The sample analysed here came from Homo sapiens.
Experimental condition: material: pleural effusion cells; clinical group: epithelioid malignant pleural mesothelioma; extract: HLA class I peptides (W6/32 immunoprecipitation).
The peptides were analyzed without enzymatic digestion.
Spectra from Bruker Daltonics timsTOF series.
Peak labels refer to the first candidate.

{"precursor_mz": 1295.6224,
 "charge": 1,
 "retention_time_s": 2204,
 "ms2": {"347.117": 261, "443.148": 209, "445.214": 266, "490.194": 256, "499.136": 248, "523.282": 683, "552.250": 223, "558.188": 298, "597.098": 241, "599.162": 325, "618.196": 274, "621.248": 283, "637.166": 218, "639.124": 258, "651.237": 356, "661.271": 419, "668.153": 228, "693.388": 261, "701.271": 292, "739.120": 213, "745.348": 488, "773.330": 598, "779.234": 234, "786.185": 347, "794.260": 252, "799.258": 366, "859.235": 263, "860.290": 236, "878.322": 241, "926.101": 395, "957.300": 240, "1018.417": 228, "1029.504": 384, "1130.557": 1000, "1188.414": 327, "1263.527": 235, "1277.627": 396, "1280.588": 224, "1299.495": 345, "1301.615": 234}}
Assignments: {"y4": 523.28, "y6": 693.39, "a6": 745.35, "b6": 773.33, "b8": 1029.50, "b9": 1130.56, "p-H2O": 1277.63}
Best match: YYFEGIKQTF [90%]
Molecular formula: C64H86N12O17
Share of listed intensity explained: 30%
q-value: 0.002
Protein: Activator of 90 kDa heat shock protein ATPase homolog 1 (AHSA1, O95433)
Taxon: Homo sapiens
Order not fixed by the main ion series: Y1-E4, G5-I6, K7-Q8